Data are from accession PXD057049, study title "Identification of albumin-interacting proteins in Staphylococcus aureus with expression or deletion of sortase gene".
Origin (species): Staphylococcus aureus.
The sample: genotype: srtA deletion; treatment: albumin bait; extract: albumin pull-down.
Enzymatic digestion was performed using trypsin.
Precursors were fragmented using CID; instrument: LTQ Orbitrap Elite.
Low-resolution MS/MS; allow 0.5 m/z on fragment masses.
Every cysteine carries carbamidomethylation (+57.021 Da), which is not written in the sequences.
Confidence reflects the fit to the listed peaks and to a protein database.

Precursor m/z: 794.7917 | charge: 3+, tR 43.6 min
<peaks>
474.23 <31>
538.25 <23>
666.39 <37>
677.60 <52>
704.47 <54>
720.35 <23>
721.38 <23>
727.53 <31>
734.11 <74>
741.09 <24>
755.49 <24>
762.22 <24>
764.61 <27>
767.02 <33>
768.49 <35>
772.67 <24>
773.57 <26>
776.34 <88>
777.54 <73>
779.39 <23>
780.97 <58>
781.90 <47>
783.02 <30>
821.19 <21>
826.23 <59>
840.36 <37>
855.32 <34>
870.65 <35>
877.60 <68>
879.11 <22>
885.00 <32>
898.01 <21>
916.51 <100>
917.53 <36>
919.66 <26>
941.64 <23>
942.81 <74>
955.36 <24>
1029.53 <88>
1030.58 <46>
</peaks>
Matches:
- LSAVKDIVDGKNIILVDDSIVR (prob. 0.90)
Mods: none
Calculated monoisotopic mass: 2381.3530 Da
Share of listed intensity explained: 46%
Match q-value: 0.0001
Taxon: Staphylococcus aureus
Observed mass: 2381.353 Da
Peaks accounted for: y(4)+ at 474.23; b(13)++ at 677.60; y(6)+ at 704.47; b(7)+ at 727.53; b(14)++ at 734.11; y(14)++ at 779.39; b(16)++ at 840.36; y(16)++ at 885.00; b(17)++ at 898.01; y(8)+ at 916.51; y(8)+ isotope at 917.53; b(9)+ at 941.64; y(17)++ at 942.81; b(18)++ at 955.36; y(9)+ at 1029.53; y(9)+ isotope at 1030.58